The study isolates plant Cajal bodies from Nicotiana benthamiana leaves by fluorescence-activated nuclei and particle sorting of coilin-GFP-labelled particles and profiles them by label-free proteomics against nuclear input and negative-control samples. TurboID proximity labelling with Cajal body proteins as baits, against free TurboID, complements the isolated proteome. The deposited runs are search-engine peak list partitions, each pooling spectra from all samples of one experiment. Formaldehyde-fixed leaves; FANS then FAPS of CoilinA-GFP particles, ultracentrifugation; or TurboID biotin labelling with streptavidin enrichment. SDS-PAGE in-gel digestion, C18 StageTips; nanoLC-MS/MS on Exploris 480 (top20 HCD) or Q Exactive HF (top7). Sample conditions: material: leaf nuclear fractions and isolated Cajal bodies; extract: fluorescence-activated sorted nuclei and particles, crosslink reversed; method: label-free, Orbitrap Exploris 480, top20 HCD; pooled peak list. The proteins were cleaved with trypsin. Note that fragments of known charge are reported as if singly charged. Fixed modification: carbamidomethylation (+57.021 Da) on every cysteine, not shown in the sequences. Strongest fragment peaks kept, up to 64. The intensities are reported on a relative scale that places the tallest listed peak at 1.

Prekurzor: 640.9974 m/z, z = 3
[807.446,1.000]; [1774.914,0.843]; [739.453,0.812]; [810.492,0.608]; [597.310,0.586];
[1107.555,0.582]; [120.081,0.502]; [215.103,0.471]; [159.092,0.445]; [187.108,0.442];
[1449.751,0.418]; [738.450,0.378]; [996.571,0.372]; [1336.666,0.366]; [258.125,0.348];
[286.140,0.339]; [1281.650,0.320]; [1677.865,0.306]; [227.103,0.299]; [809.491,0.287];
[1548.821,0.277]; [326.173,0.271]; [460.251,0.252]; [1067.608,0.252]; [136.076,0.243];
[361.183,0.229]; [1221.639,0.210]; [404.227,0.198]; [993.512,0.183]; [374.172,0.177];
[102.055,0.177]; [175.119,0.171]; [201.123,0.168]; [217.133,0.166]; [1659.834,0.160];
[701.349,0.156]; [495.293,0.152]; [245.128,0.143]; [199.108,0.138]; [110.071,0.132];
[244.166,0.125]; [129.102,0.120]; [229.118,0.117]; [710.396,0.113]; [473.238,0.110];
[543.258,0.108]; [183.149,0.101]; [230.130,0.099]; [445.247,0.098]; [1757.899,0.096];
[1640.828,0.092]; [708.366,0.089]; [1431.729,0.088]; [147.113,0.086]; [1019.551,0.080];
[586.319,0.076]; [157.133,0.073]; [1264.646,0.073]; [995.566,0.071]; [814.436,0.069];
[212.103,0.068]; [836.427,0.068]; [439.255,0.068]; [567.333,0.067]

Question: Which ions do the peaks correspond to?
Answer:
mz,ion
807.45,y7+
597.31,y5+
1107.56,y10+
120.08,immonium F
286.14,internal VGE
326.17,internal PEV
460.25,y4+
361.18,y3+
404.23,y7++
993.51,y9+
374.17,b3+
102.06,immonium E
175.12,y1+
217.13,a2+
1659.83,y15-NH3+
701.35,b6+
245.13,b2+
110.07,immonium H
710.40,y6+
473.24,b4+
445.25,a4+
1431.73,y13-NH3+
586.32,b5+
814.44,b7+
439.26,internal PEVL

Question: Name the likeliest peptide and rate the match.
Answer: FPEVLDINGEPLHVGER
Confidence in the match: secure

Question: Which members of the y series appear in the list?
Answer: y1, y3, y4, y5, y6, y7, y9 and y10.

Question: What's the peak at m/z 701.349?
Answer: The ion b6+ gives the peak at m/z 701.349; it corresponds to the first 6 residues (FPEVLD), charge 1+.

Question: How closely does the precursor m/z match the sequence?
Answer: The calculated value is m/z 640.9987, and the resulting error is -2.0 ppm.

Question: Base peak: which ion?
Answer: m/z 807.446 represents y7+, namely the last 7 residues (PLHVGER), charge 1+.